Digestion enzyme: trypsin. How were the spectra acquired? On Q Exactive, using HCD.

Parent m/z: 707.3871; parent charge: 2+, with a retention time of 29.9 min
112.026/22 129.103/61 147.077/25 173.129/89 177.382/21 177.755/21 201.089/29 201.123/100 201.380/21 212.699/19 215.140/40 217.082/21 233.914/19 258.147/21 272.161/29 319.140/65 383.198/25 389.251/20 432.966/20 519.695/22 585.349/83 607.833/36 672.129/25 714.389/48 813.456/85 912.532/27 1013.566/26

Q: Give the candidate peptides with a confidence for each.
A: TVAETVVEPANKR
Probability: 99%

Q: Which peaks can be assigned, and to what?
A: {"a2": 173.129, "int(AE)": 201.089, "b2": 201.123, "b3": 272.161, "b4-H2O": 383.198, "y5": 585.349, "y6": 714.389, "y7": 813.456, "y8": 912.532, "y9": 1013.566}

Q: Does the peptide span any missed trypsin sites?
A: It contains 1, located after K12.

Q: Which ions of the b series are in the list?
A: b2 and b3.

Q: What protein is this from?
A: non-specific serine/threonine protein kinase (AXG93_3873s1330, A0A176VKU9), residues 563 to 575.